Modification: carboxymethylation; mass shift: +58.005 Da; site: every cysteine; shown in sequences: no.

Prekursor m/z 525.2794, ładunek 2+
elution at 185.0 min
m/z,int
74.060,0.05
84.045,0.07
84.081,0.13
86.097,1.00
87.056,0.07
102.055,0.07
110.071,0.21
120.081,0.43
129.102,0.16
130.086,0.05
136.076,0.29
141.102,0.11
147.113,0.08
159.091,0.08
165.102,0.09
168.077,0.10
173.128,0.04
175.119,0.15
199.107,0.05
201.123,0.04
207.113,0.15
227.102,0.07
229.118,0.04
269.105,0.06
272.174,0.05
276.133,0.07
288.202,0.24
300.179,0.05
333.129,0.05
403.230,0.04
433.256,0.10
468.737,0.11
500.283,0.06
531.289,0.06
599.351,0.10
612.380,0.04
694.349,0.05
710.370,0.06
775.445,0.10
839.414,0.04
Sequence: LPELFESSK
Reliability: 99%
Monoisotopic mass: 1048.5441 Da
Bond coverage: 4 of 8
Protein: Immunoglobulin binding protein 1 (IGBP1, F7ICW4)
Taxon: Callithrix jacchus
Precursor neutral mass: 1048.544 Da
Order not shown by the fragments: L4-S8
Peak labels: y1+ 147.113, y6+ 710.370, y7+ 839.414, y8++ 468.737, y1-H2O+ 129.102, y1-NH3+ 130.086, Imm-E-H2O 84.045, Imm-K-NH3 84.081, Imm-L/I 86.097, Imm-E 102.055, Imm-F 120.081

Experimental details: Species in the dataset: Callithrix jacchus and Mus musculus. Sample details: health: normal; time: adult; extract: postsynaptic density fraction. Protease: trypsin. Spectra were recorded on Q Exactive HF-X using HCD fragmentation.